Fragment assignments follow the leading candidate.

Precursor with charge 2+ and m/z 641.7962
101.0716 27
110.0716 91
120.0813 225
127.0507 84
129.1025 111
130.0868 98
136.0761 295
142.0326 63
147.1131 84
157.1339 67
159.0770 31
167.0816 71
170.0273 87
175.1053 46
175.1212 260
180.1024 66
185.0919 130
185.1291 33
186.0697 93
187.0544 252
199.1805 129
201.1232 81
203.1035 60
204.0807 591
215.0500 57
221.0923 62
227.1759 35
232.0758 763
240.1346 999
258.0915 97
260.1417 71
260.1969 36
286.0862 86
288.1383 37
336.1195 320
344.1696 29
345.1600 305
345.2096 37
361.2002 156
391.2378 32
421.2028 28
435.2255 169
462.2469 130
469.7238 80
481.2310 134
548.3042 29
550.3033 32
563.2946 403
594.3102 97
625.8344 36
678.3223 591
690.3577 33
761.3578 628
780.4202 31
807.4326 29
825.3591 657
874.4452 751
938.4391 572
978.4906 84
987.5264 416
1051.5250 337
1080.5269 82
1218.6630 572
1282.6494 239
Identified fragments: y1 +R = 175.1212, y2 +W = 361.2002, y3 +T = 462.2469, y4 +T = 563.2946, y5 +D = 678.3223, y6 +M[+15.9949] = 825.3591, y7 +L = 938.4391, y7^2 = 469.7238, y8 +L = 1051.5250, b2 +GC[+71.0371] = 232.0758, b3 +L = 345.1600, y2-17 = 344.1696, y6-64 = 761.3578, y7-64 = 874.4452, y8-64 = 987.5264, a2 = 204.0807
Candidate peptides:
1. GC[+71.0371]LLM[+15.9949]DTTWR, 40%
Neutral mass: 1281.578 Da

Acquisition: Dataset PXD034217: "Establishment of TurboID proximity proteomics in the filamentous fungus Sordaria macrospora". Source species: Sordaria macrospora. Sample details: material: mycelium; medium: Sordaria Westergaard's medium with 50 nM biotin and 40 mg/L arginine; time: 4 days growth; treatment: biotin boost 10 µM, 30 min; extract: biotin affinity purification (Strep-Tactin). Protein digestion was performed with trypsin. The measurements were made on Q Exactive HF. The software merged each recognised isotope cluster into one peak at charge 1.